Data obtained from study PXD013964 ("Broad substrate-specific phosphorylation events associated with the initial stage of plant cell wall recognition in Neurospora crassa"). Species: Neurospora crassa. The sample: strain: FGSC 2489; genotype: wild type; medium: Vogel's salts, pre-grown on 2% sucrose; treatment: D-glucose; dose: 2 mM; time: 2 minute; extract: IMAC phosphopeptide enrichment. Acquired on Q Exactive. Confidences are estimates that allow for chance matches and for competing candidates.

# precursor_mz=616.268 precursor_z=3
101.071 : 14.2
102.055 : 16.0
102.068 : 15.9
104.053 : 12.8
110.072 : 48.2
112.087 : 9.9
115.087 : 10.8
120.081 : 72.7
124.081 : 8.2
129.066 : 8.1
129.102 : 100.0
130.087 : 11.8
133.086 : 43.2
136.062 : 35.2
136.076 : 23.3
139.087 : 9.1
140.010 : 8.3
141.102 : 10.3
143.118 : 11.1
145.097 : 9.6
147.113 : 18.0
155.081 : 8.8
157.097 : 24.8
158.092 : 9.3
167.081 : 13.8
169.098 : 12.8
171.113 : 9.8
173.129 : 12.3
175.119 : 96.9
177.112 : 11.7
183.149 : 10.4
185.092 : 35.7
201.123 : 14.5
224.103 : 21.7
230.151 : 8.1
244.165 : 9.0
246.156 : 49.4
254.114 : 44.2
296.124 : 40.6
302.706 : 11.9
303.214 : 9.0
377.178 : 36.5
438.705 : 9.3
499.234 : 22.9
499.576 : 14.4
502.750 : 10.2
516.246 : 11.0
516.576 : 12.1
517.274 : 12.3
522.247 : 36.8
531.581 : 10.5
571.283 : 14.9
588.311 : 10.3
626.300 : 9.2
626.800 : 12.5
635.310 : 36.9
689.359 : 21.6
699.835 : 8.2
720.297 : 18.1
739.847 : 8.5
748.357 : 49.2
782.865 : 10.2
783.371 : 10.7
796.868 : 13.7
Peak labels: {"175.119": "y1 +R", "377.178": "y3 +SD", "720.297": "y6 +PMD", "438.705": "y7++ +R", "502.750": "y8++ +K", "571.283": "y9++ +H", "635.310": "y10++ +Q", "699.835": "y11++ +E", "748.357": "y12++ +P", "499.234": "y12+++", "185.092": "b2 +SP", "158.092": "y1-NH3", "626.300": "y10-H2O++", "626.800": "y10-NH3++", "739.847": "y12-NH3++", "782.865": "y13-H3PO4++", "167.081": "b2-H2O", "254.114": "b3-H3PO4", "157.097": "a2", "101.071": "immonium Q", "102.055": "immonium E", "104.053": "immonium M", "110.072": "immonium H", "112.087": "immonium R-NH3", "499.576": "y12+++ 13C", "783.371": "y13-H3PO4++ 13C"}
Candidate: SPS[+79.9663]PEQHKRPMDSDR - favoured, 75%; or S[+79.9663]PSPEQHKRPMDSDR - outside chance, 25%
The peaks do not settle the modification site.
Observed mass: 1845.782 Da